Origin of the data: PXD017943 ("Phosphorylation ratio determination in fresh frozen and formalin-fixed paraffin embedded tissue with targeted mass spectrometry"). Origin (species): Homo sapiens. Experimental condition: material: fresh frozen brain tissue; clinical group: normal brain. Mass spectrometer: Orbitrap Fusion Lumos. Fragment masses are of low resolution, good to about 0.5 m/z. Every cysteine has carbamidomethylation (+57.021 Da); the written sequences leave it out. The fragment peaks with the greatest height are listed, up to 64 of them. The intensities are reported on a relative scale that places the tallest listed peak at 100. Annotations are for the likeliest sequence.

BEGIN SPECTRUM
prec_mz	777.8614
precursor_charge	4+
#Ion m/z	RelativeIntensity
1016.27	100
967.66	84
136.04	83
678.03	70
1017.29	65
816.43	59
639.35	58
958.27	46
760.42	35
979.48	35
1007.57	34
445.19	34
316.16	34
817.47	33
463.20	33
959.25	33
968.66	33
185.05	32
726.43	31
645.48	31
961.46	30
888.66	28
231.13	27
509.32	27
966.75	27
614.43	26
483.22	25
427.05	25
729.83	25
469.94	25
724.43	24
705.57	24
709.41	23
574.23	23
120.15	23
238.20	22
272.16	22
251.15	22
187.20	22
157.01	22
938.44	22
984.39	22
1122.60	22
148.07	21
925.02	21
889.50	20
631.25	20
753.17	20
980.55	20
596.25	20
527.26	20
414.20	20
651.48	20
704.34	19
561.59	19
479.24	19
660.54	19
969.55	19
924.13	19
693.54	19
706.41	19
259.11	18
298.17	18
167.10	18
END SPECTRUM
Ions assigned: y4 (479.24), y12^2 (709.41), y16^2 (888.66), y17^2 +A (924.13), y18^2 +S (967.66), y18^3 (645.48), y19^2 +P (1016.27), y19^3 (678.03), b2 +TE (231.13), b8 (816.43), b9 +Y (979.48), y14-H3PO4^2 (760.42), b9-H2O (961.46), Imm-F (120.15), Imm-Y (136.04), b8 M+1 (817.47), b9 M+1 (980.55)
Candidate: TEATQGLDYVPSAGTISPTS[Phospho]SLEEDKGFK (prob. 35%); TEATQGLDYVPSAGTISPTSS[Phospho]LEEDKGFK (prob. 25%); TEATQGLDYVPSAGTISPT[Phospho]SSLEEDKGFK (prob. 20%); TEATQGLDYVPSAGTIS[Phospho]PTSSLEEDKGFK (prob. 15%)
The fragments leave the site open.
Species: Homo sapiens
Measured neutral mass: 3107.416 Da